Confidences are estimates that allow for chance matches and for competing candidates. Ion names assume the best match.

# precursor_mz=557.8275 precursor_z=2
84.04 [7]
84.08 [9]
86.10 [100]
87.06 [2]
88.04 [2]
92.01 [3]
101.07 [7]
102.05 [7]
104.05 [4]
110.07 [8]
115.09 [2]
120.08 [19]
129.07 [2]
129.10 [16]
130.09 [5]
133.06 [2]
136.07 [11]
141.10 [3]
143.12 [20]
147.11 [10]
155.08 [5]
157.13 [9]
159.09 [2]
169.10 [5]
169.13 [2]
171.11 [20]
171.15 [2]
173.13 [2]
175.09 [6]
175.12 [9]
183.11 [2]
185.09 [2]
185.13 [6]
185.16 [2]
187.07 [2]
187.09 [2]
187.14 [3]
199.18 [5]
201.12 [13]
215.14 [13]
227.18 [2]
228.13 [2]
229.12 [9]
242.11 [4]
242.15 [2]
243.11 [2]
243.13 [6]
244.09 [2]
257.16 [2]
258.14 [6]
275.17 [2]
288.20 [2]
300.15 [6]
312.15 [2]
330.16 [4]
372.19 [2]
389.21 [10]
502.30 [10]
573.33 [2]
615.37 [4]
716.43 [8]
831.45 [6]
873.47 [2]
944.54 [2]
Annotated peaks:
- immonium Q-NH3, 84.04
- immonium K-NH3, 84.08
- immonium L/I, 86.10
- immonium N, 87.06
- immonium D, 88.04
- immonium Q, 101.07
- y1-H2O, 129.10
- y1-NH3, 130.09
- a2, 143.12
- y1, 147.11
- int. AI-CO, 157.13
- b2, 171.11
- int. AI, 185.13
- int. TI-CO, 187.14
- int. II-CO, 199.18
- int. ID-CO, 201.12
- int. TI, 215.14
- int. II, 227.18
- int. IN, 228.13
- int. ID, 229.12
- int. NQ, 243.11
- y2-H2O, 257.16
- y2-NH3, 258.14
- y2, 275.17
- int. AID, 300.15
- int. IDT-H2O, 312.15
- int. IDT, 330.16
- y3-NH3, 372.19
- y3, 389.21
- y4, 502.30
- y5, 615.37
- y6, 716.43
- y8, 944.54
Top candidate: VAIDTIINQK
Confidence: 0.99
Other contenders: none in contention
Chemical formula: C49H87N13O16 | Calculated monoisotopic mass: 1113.6394 Da | Mass error: +1.0 ppm | Share of listed intensity explained: 71% | Backbone bonds with an ion: 7 of 9

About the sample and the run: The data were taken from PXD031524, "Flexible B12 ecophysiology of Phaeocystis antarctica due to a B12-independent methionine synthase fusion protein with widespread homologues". Sample source (organism): Phaeocystis antarctica. Tryptic digests of culture proteins; trap and C18 reverse-phase nano-LC (140 min gradient) on a Q Exactive Orbitrap, data-dependent top-10 MS2, label-free. The protease here was trypsin. MS/MS acquired on Q Exactive.